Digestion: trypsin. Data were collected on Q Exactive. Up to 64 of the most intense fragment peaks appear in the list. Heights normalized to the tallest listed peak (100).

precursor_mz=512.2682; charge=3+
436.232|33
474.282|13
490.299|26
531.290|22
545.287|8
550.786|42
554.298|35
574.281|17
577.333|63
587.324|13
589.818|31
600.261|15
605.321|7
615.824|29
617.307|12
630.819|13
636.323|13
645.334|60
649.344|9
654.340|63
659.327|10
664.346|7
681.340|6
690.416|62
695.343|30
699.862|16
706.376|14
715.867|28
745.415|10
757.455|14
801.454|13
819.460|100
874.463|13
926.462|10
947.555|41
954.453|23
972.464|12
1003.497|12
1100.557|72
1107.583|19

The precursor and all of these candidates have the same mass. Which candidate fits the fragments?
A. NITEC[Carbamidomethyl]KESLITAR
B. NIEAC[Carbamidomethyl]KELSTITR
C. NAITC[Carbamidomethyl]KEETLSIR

Select B (NIEAC[Carbamidomethyl]KELSTITR). b and y ion matches: 2 for A, 10 for B and 0 for C.

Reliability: very high, 99%
Fragment annotation:
ion	m/z
y8^2+	474.282
y4	490.299
y9-H2O^2+	545.287
y9^2+	554.298
y5	577.333
y10^2+	589.818
y11-H2O^2+	645.334
y11^2+	654.340
y6	690.416
y7-H2O	801.454
y7	819.460
y8	947.555
y9	1107.583